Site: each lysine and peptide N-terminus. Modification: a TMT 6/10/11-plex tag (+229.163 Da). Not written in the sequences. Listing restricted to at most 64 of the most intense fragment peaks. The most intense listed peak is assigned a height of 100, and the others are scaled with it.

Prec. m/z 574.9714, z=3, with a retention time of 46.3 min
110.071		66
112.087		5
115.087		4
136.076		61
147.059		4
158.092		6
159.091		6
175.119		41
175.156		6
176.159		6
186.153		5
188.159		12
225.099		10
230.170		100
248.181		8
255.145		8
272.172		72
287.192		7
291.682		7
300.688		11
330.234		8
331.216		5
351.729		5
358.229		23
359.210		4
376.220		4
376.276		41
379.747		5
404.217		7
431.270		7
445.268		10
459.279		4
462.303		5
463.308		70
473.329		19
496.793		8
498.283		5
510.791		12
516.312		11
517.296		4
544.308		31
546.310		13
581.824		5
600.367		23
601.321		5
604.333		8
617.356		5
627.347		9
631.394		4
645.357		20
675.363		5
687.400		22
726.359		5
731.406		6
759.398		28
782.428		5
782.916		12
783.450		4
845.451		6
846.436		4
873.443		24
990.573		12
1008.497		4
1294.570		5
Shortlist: {"GAWTNNYSHSK": 0.99}
Mods: only the fixed ones
Elemental formula: C71[13C]8H117N19[15N]2O22
Precursor mass error: +1.9 ppm
Cleavages seen: 10 of 10
From protein: Phosphatidylinositol N-acetylglucosaminyltransferase subunit A (PIGA, P37287)
Protein positions: 462-472
Taxon: Homo sapiens
Precursor neutral mass: 1721.892 Da
Fragment annotation: imm H at 110.071, imm Y at 136.076, imm W at 159.091, SH internal at 225.099, cleaved tag at 230.170, b1 at 287.192, y3-H2O(2+) at 291.682, y3(2+) at 300.688, a2 at 330.234, b2 at 358.229, y1 at 376.276, y2 at 463.308, a3 at 516.312, b3 at 544.308, y3 at 600.367, b4-H2O at 627.347, b4 at 645.357, y4 at 687.400, a5 at 731.406, b5 at 759.398, a6 at 845.451, b6 at 873.443

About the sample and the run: Source species: Homo sapiens. Sample conditions: strain: HUDEP2; material: cells; mixed conditions: wild type and HBB knockout. Proteins were subjected to digestion with trypsin. Instrument and fragmentation method: LTQ Orbitrap, HCD.